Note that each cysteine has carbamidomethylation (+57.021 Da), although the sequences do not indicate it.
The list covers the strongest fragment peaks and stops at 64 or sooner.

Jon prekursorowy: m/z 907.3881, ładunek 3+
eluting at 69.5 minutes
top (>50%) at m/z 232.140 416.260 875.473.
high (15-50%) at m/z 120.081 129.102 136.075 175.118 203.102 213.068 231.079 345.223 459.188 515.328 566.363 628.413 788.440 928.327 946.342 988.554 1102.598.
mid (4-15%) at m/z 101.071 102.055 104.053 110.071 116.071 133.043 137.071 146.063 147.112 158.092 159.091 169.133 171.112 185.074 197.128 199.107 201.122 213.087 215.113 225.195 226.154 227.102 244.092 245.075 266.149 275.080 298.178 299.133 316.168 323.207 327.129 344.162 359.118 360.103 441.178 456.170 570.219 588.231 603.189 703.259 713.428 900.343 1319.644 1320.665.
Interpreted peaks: y1 at 175.12 | y2 at 232.14 | y3 at 345.22 | y4 at 416.26 | y5 at 515.33 | y6 at 628.41 | y7 at 788.44 | y8 at 875.47 | y9 at 988.55 | y10 at 1102.60 | y12 at 1319.64 | b2 at 231.08 | b3 at 344.16 | b4 at 459.19 | b5 at 588.23 | b6 at 703.26 | b8 at 946.34 | y1-17 at 158.09 | y2-17 at 215.11 | b2-18 at 213.07 | b4-18 at 441.18 | b5-18 at 570.22 | b8-18 at 928.33 | a1 at 146.06 | a3 at 316.17 | int(GL) at 171.11 | int(EP-28) at 199.11 | int(LS) at 201.12 | int(PD) at 213.09 | int(EP) at 227.10 | int(NE) at 244.09 | int(DE) at 245.08 | int(CN) at 275.08 | int(PDN) at 327.13 | int(EDN) at 359.12 | int(DED) at 360.10 | int(DNEP) at 456.17 | E immonium at 102.06 | M immonium at 104.05 | C(cam) immonium at 133.04
Likeliest peptide: (ac)-MGLDEDNEPDNEGCNLSCLVAIGR [favoured]
Measured neutral mass: 2719.142 Da

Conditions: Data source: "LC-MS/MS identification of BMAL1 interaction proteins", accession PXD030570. The sample comes from Homo sapiens. Digestion was done with trypsin. Instrument: Q Exactive, HCD.